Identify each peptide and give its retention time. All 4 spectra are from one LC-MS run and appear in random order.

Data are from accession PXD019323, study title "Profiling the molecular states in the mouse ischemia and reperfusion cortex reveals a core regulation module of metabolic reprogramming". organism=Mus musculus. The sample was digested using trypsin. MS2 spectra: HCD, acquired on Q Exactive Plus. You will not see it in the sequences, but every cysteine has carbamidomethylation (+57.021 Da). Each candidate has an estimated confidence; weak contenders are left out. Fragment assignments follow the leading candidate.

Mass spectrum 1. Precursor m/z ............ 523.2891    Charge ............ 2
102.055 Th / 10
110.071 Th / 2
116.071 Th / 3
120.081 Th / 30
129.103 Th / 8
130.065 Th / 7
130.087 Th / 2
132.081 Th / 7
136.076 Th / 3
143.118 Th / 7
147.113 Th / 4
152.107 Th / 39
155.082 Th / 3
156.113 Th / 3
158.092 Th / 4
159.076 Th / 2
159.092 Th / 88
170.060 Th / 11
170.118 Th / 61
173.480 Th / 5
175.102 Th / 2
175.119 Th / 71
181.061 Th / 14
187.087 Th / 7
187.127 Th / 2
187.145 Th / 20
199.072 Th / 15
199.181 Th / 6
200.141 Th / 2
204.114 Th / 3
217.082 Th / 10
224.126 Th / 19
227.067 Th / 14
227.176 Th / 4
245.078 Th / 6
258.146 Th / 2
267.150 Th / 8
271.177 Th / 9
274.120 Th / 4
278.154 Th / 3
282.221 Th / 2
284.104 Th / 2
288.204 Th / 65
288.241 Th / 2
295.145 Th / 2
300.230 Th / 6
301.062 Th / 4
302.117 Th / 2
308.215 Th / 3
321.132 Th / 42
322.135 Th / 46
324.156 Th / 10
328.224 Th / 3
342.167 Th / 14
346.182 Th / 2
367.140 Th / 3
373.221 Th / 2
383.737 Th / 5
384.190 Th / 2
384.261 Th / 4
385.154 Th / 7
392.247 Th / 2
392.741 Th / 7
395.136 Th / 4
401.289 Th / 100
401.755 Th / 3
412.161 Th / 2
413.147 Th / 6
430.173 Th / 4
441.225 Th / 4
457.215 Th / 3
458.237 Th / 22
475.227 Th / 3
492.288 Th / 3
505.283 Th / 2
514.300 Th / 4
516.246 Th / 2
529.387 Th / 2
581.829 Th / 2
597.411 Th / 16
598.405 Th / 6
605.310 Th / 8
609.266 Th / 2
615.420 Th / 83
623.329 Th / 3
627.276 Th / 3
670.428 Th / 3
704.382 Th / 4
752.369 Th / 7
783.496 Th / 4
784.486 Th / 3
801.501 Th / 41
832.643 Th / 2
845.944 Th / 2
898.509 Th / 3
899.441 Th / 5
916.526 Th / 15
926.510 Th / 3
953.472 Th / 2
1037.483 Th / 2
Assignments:
ion	m/z
y1 +R	175.119
y2 +I	288.204
y3 +I	401.289
y4 +K(+86.04)	615.420
y4 2+	308.215
y5 +W	801.501
y6 +D	916.526
b2 +ED	245.078
y1-NH3	158.092
y2-NH3	271.177
y3-NH3	384.261
y4-H2O	597.411
y5-NH3 2+	392.741
y6-H2O	898.509
b2-H2O	227.067
b3-H2O	413.147
b4-H2O	627.276
a1	102.055
a2	217.082
II-CO internal	199.181
II internal	227.176
DW-CO internal	274.120
K(+86.04)I-CO internal	300.230
DW internal	302.117
K(+86.04)I internal	328.224
WK(+86.04)I internal	514.300
DWK(+86.04) internal	516.246
imm(W)	159.092
First choice: EDWK(+86.04)IIR (90%)
RT: 27.9 min

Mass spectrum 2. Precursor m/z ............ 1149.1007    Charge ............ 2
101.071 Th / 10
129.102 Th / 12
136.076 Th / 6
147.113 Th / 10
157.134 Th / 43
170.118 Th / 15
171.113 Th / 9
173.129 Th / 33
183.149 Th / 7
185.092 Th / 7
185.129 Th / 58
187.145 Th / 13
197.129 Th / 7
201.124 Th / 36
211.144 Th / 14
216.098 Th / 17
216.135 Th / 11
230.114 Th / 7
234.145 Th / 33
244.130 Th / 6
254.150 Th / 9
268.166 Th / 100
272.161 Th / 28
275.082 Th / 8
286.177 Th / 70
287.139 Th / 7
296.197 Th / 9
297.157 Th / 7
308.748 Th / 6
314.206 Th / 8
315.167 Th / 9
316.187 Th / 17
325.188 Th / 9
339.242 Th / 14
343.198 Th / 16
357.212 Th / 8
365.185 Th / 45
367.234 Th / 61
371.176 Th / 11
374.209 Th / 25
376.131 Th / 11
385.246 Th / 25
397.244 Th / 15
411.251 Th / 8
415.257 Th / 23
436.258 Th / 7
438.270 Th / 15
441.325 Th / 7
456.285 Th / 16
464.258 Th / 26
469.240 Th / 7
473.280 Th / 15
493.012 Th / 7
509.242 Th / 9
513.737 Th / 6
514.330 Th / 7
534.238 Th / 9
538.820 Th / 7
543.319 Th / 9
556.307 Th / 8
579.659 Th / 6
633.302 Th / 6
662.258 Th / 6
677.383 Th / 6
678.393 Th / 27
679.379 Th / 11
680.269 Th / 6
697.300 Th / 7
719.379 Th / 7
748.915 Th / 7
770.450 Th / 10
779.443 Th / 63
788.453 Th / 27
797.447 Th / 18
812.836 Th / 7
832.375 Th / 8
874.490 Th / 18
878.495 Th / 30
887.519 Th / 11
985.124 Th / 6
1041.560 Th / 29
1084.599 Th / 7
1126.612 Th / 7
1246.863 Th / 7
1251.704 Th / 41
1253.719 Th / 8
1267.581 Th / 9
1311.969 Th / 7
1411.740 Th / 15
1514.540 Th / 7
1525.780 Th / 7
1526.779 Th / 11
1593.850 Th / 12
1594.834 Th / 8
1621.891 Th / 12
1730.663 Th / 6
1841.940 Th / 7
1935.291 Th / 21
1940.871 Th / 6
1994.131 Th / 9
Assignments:
ion	m/z
y1 +K	147.113
y2 +S	234.145
y3 +M	365.185
y4 +V	464.258
y5 +K(+86.04)	678.393
y6 +T	779.443
y7 +V	878.495
y8 +Y	1041.560
y10 +PL	1251.704
y11 +C	1411.740
y12 +N	1525.780
y15 +SQT	1841.940
b2 +AI	185.129
b3 +T	286.177
b4 +V	385.246
b5 +A	456.285
b6 +S	543.319
y1-H2O	129.102
y2-H2O	216.135
b3-H2O	268.166
b4-H2O	367.234
b5-H2O	438.270
a2	157.134
VA internal	171.113
TV-CO internal	173.129
PL-CO internal	183.149
TV internal	201.124
PL internal	211.144
SQ internal	216.098
QT internal	230.114
TVA-H2O internal	254.150
TVA internal	272.161
NC internal	275.082
K(+86.04)V internal	314.206
TK(+86.04) internal	316.187
CPL internal	371.176
PLY internal	374.209
TNC internal	376.131
VTK(+86.04)-H2O internal	397.244
VTK(+86.04) internal	415.257
PLYV internal	473.280
CPLY internal	534.238
PLYVTK(+86.04) internal	788.453
imm(Q)	101.071
imm(Y)	136.076
y12 isotope	1526.779
First choice: AITVASQTNCPLYVTK(+86.04)VMSK (90%)
RT: 36.1 min

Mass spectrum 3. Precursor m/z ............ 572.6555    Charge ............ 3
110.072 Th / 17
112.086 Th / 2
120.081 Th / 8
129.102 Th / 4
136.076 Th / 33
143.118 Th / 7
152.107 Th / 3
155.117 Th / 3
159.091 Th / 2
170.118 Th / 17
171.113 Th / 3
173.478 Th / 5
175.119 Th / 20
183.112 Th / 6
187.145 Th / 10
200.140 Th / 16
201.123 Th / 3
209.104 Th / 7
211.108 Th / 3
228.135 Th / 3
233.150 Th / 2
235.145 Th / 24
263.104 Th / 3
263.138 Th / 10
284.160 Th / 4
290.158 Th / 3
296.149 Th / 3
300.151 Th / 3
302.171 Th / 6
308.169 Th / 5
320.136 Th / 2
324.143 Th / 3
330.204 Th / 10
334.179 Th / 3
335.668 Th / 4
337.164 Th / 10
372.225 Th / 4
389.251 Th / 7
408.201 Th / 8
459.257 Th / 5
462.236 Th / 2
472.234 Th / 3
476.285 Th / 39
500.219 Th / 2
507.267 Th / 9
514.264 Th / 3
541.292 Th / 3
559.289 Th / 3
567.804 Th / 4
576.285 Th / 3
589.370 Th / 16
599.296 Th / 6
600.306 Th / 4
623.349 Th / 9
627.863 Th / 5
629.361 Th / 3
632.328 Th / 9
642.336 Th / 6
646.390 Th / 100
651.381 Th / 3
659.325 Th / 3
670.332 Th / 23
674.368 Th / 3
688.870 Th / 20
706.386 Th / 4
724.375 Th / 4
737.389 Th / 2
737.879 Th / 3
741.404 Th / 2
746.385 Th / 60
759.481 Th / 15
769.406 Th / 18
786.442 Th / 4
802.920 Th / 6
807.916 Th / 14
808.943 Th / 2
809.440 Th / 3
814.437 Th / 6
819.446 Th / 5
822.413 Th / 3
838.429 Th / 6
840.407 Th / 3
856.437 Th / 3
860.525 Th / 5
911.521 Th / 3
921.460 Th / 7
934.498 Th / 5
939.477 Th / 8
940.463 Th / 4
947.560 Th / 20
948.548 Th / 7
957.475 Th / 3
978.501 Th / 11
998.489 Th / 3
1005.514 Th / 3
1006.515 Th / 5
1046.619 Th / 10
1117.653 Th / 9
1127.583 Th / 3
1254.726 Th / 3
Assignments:
ion	m/z
y1 +R	175.119
y2 +K(+86.04)	389.251
y3 +S	476.285
y4 +I	589.370
y5 +G	646.390
y6 +L	759.481
y7 +T	860.525
y8 +S	947.560
y9 +V	1046.619
y10 +A	1117.653
y11 +H	1254.726
y11 2+	627.863
y14 2+ +YAQ	808.943
b2 +VY	263.138
b3 +A	334.179
b4 +Q	462.236
b5 +H	599.296
b5 2+	300.151
b6 +A	670.332
b6 2+	335.668
b7 +V	769.406
b8 +S	856.437
b9 +T	957.475
b11 +LG	1127.583
y2-NH3	372.225
y3-NH3	459.257
y5-NH3	629.361
b8-H2O	838.429
b9-H2O	939.477
b9-NH3	940.463
a2	235.145
a6	642.336
a7	741.404
AV-CO internal	143.118
AV internal	171.113
IS-H2O internal	183.112
IS internal	201.123
HA internal	209.104
SK(+86.04)-H2O internal	284.160
SK(+86.04) internal	302.171
AQH internal	337.164
AQHA internal	408.201
imm(H)	110.072
imm(R-NH3)	112.086
imm(Y)	136.076
y14 2+ isotope	809.440
First choice: VYAQHAVSTLGISK(+86.04)R (90%)
RT: 21.3 min

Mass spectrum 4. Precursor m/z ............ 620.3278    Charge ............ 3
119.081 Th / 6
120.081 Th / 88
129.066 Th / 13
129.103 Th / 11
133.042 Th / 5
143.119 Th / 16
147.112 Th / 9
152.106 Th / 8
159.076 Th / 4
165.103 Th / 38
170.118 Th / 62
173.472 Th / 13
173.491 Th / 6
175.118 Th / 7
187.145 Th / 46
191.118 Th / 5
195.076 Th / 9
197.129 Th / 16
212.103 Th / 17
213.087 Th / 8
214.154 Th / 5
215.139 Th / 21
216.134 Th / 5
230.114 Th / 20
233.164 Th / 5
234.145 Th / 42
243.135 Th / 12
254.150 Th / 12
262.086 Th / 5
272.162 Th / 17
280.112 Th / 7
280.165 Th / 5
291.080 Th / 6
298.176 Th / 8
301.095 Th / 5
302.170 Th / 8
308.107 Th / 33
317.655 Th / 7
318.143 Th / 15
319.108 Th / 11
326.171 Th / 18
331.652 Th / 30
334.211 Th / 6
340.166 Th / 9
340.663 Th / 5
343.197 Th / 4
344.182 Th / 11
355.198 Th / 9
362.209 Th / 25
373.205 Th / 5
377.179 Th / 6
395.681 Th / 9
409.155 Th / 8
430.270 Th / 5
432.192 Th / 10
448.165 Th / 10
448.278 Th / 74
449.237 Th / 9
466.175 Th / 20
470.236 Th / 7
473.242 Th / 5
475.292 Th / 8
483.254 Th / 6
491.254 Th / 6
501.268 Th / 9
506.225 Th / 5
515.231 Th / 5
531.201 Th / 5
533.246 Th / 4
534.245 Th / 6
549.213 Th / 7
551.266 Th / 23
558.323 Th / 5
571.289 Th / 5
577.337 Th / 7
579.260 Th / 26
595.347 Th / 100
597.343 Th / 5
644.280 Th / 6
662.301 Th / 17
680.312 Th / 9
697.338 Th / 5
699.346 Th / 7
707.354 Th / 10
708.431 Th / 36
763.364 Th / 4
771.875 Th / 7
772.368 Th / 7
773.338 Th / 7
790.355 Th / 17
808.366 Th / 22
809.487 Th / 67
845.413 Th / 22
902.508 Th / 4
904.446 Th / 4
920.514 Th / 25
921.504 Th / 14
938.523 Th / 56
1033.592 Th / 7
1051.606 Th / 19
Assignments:
ion	m/z
y1 +K	147.112
y2 +S	234.145
y3 +K(+86.04)	448.278
y4 +F	595.347
y4 2+	298.176
y5 +L	708.431
y6 +T	809.487
y7 +E	938.523
y8 +I	1051.606
b2 +FC	308.107
b3 +T	409.155
b4 +G	466.175
b5 +L	579.260
b6 +T	680.312
b7 +Q	808.366
y1-H2O	129.103
y2-H2O	216.134
y3-H2O	430.270
y4-H2O	577.337
y7-H2O	920.514
y7-NH3	921.504
y8-H2O	1033.592
b4-H2O	448.165
b6-H2O	662.301
b7-H2O	790.355
a2	280.112
a5	551.266
TG internal	159.076
LT-CO internal	187.145
LT-H2O internal	197.129
TQ-H2O internal	212.103
LT internal	215.139
TQ internal	230.114
IE internal	243.135
TGL-H2O internal	254.150
CT internal	262.086
TGL internal	272.162
CTG-H2O internal	301.095
K(+86.04)S internal	302.170
CTG internal	319.108
IET-H2O internal	326.171
FK(+86.04)-CO internal	334.211
LTQ internal	343.197
IET internal	344.182
FK(+86.04) internal	362.209
CTGL internal	432.192
LFK(+86.04) internal	475.292
ETLF internal	491.254
imm(F)	120.081
imm(C(cam))	133.042
First choice: FCTGLTQIETLFK(+86.04)SK (90%)
RT: 47.1 min